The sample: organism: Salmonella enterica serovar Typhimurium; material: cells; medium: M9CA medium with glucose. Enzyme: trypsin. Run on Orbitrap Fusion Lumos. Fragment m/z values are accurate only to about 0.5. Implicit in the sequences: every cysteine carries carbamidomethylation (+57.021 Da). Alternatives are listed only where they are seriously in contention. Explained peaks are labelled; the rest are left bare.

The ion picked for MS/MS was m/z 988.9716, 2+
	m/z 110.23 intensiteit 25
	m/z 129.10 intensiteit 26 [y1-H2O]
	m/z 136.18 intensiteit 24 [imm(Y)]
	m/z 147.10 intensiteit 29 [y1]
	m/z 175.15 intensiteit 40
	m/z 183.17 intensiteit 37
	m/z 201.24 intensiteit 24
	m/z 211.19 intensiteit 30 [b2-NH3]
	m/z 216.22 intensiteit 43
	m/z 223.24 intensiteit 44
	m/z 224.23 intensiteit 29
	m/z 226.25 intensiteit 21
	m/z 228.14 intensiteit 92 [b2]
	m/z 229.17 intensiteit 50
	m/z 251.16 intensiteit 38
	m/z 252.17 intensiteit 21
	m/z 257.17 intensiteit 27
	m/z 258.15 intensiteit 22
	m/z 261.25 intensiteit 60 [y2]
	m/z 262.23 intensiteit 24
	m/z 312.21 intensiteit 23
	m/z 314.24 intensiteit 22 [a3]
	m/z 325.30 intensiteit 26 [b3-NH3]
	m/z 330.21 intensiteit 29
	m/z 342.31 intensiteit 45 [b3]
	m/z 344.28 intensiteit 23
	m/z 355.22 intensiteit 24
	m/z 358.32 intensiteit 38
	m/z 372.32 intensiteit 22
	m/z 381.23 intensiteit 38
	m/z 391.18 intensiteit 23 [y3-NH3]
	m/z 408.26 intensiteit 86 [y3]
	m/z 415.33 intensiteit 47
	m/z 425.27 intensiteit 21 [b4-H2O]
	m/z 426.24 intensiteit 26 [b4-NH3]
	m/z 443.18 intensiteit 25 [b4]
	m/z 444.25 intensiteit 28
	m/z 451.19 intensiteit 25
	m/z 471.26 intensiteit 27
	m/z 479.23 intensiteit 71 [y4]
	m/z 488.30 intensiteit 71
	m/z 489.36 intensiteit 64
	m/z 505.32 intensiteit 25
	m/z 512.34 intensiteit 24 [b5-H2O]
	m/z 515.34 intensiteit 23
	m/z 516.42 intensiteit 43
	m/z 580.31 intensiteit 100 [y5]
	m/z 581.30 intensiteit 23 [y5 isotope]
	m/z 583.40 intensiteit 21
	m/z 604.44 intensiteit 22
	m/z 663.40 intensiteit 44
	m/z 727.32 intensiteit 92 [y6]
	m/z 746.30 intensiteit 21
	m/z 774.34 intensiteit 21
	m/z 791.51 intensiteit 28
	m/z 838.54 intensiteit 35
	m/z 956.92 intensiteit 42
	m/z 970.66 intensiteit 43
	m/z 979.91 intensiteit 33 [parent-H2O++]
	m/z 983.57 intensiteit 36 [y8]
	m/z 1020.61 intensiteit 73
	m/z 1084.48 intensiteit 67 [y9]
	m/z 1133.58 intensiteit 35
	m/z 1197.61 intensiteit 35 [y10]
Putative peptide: LNNTSSYLTQQFTAM[+15.9949]NK
Chance of being right: 99%
Also possible: none found
Mods: oxidation on M15 | Elemental formula: C84H133N23O30S | Monoisotopic mass: 1975.9309 Da | Mass error: -1.2 ppm | Bond coverage: 12 of 16 | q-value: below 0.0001 | Neutral mass: 1975.929 Da